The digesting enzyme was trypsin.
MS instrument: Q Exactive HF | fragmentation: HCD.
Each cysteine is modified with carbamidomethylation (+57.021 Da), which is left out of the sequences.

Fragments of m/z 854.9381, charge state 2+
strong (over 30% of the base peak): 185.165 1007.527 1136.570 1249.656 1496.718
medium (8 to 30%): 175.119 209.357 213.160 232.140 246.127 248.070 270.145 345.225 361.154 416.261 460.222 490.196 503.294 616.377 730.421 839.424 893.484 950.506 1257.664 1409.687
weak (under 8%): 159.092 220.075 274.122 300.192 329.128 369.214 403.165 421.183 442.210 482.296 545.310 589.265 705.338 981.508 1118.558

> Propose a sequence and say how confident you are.
IVSCLEGGYNLSALGR (high, 99%)

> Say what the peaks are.
175.119 = y1 | 232.140 = y2 | 345.225 = y3 | 416.261 = y4 | 503.294 = y5 | 616.377 = y6 | 730.421 = y7 | 893.484 = y8 | 950.506 = y9 | 1007.527 = y10 | 1136.570 = y11 | 1249.656 = y12 | 1409.687 = y13 | 1496.718 = y14 | 213.160 = b2 | 300.192 = b3 | 460.222 = b4 | 1118.558 = y11-H2O | 442.210 = b4-H2O | 185.165 = a2 | 220.075 = int. SC-CO | 246.127 = int. CL-CO | 248.070 = int. SC | 274.122 = int. CL | 361.154 = int. SCL | 403.165 = int. CLE | 490.196 = int. SCLE

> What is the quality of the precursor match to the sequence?
The calculated m/z equals 854.9380; accordingly, the error equals +0.1 ppm.

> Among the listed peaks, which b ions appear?
b2, b3 and b4.

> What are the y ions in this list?
y1, y2, y3, y4, y5, y6, y7, y8, y9, y10, y11, y12, y13 and y14.